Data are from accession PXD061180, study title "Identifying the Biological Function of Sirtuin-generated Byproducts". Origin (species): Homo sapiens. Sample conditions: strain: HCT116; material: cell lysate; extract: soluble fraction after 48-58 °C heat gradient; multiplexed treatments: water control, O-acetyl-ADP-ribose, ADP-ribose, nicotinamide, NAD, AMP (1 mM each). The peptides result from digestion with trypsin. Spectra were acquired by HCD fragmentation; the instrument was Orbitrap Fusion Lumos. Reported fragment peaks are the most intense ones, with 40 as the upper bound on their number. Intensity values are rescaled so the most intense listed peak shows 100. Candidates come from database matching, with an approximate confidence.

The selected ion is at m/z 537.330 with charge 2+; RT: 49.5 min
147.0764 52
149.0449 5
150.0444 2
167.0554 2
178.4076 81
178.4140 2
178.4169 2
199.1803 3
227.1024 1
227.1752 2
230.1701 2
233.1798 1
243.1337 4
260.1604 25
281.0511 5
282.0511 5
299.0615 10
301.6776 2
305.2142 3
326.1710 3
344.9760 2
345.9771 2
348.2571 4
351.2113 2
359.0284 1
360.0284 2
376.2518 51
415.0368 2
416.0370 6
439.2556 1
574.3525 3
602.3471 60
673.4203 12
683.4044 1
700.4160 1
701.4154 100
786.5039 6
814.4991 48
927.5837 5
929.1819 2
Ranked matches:
#1 (tmtpro)-APEVLLQ	0.50
#2 (tmtpro)-APEVILQ	0.50
Leucine and isoleucine cannot be told apart here.
Measured neutral mass: 1072.645 Da
Fragment ions, assuming the first:
ion	m/z
y1	147.0764
internal LL-CO	199.1803
internal PE	227.1024
internal LL	227.1752
y2-NH3	243.1337
y2	260.1604
tag ion	305.2142
internal PEV	326.1710
a1	348.2571
b1	376.2518
internal PEVL	439.2556
a3	574.3525
b3	602.3471
a4	673.4203
b4-H2O	683.4044
b4	701.4154
a5	786.5039
b5	814.4991
b6	927.5837